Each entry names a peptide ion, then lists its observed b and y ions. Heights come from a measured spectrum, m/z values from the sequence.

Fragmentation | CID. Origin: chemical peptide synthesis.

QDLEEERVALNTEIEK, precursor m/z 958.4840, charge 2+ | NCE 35
* 389.239/7.4% "y3"
* 508.785/7.4% "y9^2"
* 586.835/11.1% "y10^2"
* 619.330/11.1% "y5"
* 649.323/7.4% "b11^2"
* 651.357/7.4% "y11^2"
* 699.847/11.1% "b12^2"
* 715.878/25.9% "y12^2"
* 733.373/14.8% "y6"
* 764.368/7.4% "b13^2"
* 780.399/7.4% "y13^2"
* 820.910/7.4% "b14^2"
* 836.941/100.0% "y14^2"
* 846.457/11.1% "y7"
* 885.431/22.2% "b15^2"
* 894.455/40.7% "y15^2"
* 900.406/14.8% "b7"
* 917.494/33.3% "y8"
* 999.474/7.4% "b8"
* 1016.562/3.7% "y9"
* 1070.511/18.5% "b9"
* 1172.663/7.4% "y10"
* 1183.595/14.8% "b10"
* 1297.638/11.1% "b11"
* 1301.706/7.4% "y11"
* 1398.686/7.4% "b12"
* 1430.749/7.4% "y12"
* 1527.729/18.5% "b13"
* 1559.791/3.7% "y13"
* 1640.813/11.1% "b14"
* 1769.855/11.1% "b15"

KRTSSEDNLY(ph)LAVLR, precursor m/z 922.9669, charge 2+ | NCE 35
* 285.203/3.0% "b2"
* 288.203/3.0% "y2"
* 386.251/1.0% "b3"
* 387.271/7.0% "y3"
* 402.696/1.0% "b7^2"
* 458.309/7.0% "y4"
* 464.257/3.0% "y7^2"
* 473.283/3.0% "b4"
* 516.259/2.0% "b9^2"
* 521.278/3.0% "y8^2"
* 560.315/5.0% "b5"
* 571.393/9.0% "y5"
* 578.792/3.0% "y9^2"
* 637.774/2.0% "b10^2"
* 643.313/3.0% "y10^2"
* 686.829/4.0% "y11^2"
* 689.358/24.0% "b6"
* 694.316/5.0% "b11^2"
* 729.835/6.0% "b12^2"
* 730.345/5.0% "y12^2"
* 779.369/11.0% "b13^2"
* 780.869/5.0% "y13^2"
* 804.385/100.0% "b7"
* 814.422/12.0% "y6"
* 835.911/7.0% "b14^2"
* 858.919/59.0% "y14^2"
* 927.506/2.0% "y7"
* 1031.512/8.0% "b9"
* 1041.549/95.0% "y8"
* 1156.576/26.0% "y9"
* 1274.541/3.0% "b10"
* 1285.619/2.0% "y10"
* 1372.651/5.0% "y11"
* 1387.625/5.0% "b11"
* 1458.662/2.0% "b12"
* 1459.683/12.0% "y12"
* 1557.731/8.0% "b13"
* 1560.731/11.0% "y13"
* 1670.815/10.0% "b14"

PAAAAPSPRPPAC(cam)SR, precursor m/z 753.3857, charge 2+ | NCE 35
* 240.134/20.3% "b3"
* 262.151/5.4% "y2"
* 311.171/35.1% "b4"
* 382.208/28.4% "b5"
* 410.227/2.7% "b9^2"
* 422.182/6.8% "y3"
* 458.754/1.4% "b10^2"
* 470.743/5.4% "y8^2"
* 479.261/5.4% "b6"
* 493.219/6.8% "y4"
* 514.259/4.1% "y9^2"
* 542.799/2.7% "b12^2"
* 562.785/28.4% "y10^2"
* 566.293/5.4% "b7"
* 590.271/9.5% "y5"
* 598.304/27.0% "y11^2"
* 622.814/5.4% "b13^2"
* 633.822/16.2% "y12^2"
* 663.346/4.1% "b8"
* 666.330/5.4% "b14^2"
* 669.341/25.7% "y13^2"
* 687.324/100.0% "y6"
* 704.859/10.8% "y14^2"
* 819.447/54.1% "b9"
* 843.425/2.7% "y7"
* 916.500/1.4% "b10"
* 940.478/8.1% "y8"
* 1013.553/2.7% "b11"
* 1084.590/8.1% "b12"
* 1124.563/17.6% "y10"
* 1195.600/4.1% "y11"
* 1244.620/2.7% "b13"
* 1331.652/9.5% "b14"